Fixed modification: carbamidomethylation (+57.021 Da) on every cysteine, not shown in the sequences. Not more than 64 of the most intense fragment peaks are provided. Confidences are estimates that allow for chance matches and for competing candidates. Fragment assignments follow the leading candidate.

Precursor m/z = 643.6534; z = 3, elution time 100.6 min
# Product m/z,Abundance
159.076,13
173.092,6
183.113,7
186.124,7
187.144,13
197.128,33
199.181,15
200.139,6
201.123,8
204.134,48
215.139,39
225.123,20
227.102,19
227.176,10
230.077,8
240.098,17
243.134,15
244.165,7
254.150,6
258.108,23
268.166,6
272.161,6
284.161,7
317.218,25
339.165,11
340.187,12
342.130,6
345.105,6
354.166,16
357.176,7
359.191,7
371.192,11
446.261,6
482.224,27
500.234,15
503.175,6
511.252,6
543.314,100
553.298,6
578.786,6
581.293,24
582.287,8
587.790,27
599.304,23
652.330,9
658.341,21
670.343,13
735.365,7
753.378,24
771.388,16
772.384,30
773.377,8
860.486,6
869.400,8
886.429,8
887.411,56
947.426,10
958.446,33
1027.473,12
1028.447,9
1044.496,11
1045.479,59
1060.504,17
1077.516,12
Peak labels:
204.134,y2+
317.218,y3+
446.261,y4+
543.314,y5+
272.161,y5++
658.341,y6+
772.384,y7+
887.411,y8+
958.446,y9+
1045.479,y10+
243.134,b2+
500.234,b4+
599.304,b5+
670.343,b6+
771.388,b7+
186.124,y2-H2O+
869.400,y8-H2O+
1027.473,y10-H2O+
1028.447,y10-NH3+
225.123,b2-H2O+
354.166,b3-H2O+
482.224,b4-H2O+
581.293,b5-H2O+
652.330,b6-H2O+
753.378,b7-H2O+
215.139,a2+
159.076,int(SA)
173.092,int(AT)
183.113,int(IS-H2O)
201.123,int(IS)
227.102,int(PE)
230.077,int(N(+0.98)N)
240.098,int(EQ-H2O)
258.108,int(EQ)
339.165,int(EQV-H2O)
340.187,int(PEI)
342.130,int(DPE)
345.105,int(N(+0.98)ND)
357.176,int(EQV)
371.192,int(IEQ)
Possible peptides:
1. EIEQVATISAN(+0.98)NDPEIGK, probability 85%
2. EIEQVATISANN(+0.98)DPEIGK, probability 15%
The site of the modification is ambiguous.
Modifications: deamidation on N11; Chemical formula: C81H133N21O33; Precursor mass error: +0.5 ppm; Share of listed intensity explained: 77%; Cleavages seen: 14 of 17; From protein: Chaperonin GroEL (groEL, O67943); Residues: 143-160; Protein's organism: Aquifex aeolicus; Observed mass: 1927.938 Da; Order not shown by the fragments: E1-I2, E3-Q4, G17-K18

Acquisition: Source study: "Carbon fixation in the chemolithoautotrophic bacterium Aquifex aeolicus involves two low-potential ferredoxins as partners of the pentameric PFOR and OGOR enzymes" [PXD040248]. Organism: Aquifex aeolicus. Experimental condition: strain: VF5; material: cells; medium: SME mineral medium with thiosulfate under H2/CO2; time: late exponential phase; extract: total protein extract (5% SDS), S-Trap digestion. Enzyme used for proteolysis: trypsin. MS instrument: Q Exactive | fragmentation: HCD.